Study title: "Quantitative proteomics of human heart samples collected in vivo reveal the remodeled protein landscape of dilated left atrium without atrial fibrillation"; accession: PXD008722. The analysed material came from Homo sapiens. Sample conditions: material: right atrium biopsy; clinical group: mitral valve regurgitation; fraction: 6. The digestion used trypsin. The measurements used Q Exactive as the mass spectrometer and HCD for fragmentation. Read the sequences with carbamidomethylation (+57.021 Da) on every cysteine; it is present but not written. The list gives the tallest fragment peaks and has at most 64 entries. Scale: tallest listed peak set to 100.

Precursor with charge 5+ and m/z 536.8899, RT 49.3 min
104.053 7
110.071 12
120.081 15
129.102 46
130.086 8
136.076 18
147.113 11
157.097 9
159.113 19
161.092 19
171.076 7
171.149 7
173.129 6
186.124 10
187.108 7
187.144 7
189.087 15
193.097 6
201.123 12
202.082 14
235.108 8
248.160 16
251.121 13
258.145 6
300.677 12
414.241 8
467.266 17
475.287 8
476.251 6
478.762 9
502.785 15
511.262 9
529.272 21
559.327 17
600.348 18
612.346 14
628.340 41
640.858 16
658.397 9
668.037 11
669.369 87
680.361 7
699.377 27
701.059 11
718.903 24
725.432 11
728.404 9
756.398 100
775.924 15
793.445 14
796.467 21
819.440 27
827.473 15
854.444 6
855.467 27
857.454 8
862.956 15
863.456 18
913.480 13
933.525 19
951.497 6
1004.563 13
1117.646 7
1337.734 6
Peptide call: DGRISVAGVTSSNVGYLAHAIHQVTK [99%]
Molecular formula: C116H190N36O37; Monoisotopic mass: 2679.4093 Da; Mass error: +1.4 ppm; Backbone bonds with an ion: 20 of 25; Taxon: Homo sapiens; Precursor neutral mass: 2679.413 Da
Fragment annotation:
ion	m/z
b8	756.398
y12(2+)	669.369
y1-H2O	129.102
b6	628.340
b7	699.377
b9	855.467
y15(2+)	819.440
y13(2+)	718.903
b5	529.272
y7	796.467
internal SV-CO	159.113
internal TS-CO	161.092
y8	933.525
y16(2+) iso1	863.456
a6	600.348
Imm-Y	136.076
y10(2+)	559.327
y8(2+)	467.266
y11(2+)	640.858
y2	248.160
y16(2+)	862.956
a9	827.473
y9(2+)	502.785
internal TS	189.087
y14(2+)	775.924
internal SN	202.082
y5	612.346
y9	1004.563
y17(2+)	913.480
internal IS	201.123
Imm-H	110.071
y1	147.113
y6	725.432
b10(2+)	478.762
b5-H2O	511.262
a8	728.404
internal GV	157.097
y4	475.287
y1-NH3	130.086
internal SV	187.108
y10	1117.646
internal TS-H2O	171.076
y12	1337.734
internal IS-CO	173.129
y16-NH3(2+)	854.444
internal SVA	258.145